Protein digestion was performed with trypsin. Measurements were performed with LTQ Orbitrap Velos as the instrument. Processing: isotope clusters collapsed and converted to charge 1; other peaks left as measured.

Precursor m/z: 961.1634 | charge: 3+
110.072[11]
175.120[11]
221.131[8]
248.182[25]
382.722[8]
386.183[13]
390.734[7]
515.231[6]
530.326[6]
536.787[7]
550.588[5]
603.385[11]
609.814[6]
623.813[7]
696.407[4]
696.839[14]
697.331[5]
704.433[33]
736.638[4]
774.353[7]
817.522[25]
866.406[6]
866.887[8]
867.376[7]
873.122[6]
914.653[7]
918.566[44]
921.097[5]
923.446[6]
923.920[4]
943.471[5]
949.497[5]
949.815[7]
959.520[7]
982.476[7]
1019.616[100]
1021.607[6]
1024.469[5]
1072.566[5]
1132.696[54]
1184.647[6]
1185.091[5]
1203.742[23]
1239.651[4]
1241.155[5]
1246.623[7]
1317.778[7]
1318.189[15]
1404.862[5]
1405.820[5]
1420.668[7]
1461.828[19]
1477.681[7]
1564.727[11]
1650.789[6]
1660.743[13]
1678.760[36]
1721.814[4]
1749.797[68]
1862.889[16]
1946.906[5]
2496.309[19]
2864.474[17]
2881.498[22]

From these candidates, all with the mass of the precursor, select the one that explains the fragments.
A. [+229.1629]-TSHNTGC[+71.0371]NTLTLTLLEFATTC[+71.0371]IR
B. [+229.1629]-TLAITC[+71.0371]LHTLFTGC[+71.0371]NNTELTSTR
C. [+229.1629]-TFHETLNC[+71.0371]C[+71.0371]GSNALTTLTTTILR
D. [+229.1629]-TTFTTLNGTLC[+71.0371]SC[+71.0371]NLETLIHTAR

Answer: C ([+229.1629]-TFHETLNC[+71.0371]C[+71.0371]GSNALTTLTTTILR). Per candidate, the matched b and y ions number 1 for A, 1 for B, 21 for C and 1 for D.

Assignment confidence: very high
Peak annotations: 110.072: imm H | 175.120: y1 | 515.231: int FHET | 536.787: b7^2 | 603.385: y5 | 623.813: b8^2 | 704.433: y6 | 774.353: b11-17^2 | 817.522: y7 | 866.406: b13-18^2 | 866.887: b13-17^2 | 918.566: y8 | 982.476: b15^2 | 1019.616: y9 | 1024.469: b16-17^2 | 1072.566: b7 | 1132.696: y10 | 1203.742: y11 | 1246.623: b8 | 1317.778: y12 | 1420.668: b9 | 1461.828: y14 | 1477.681: b10 | 1564.727: b11 | 1660.743: b12-18 | 1678.760: b12 | 1749.797: b13 | 1862.889: b14 | 1946.906: b15-17 | 2881.498: parent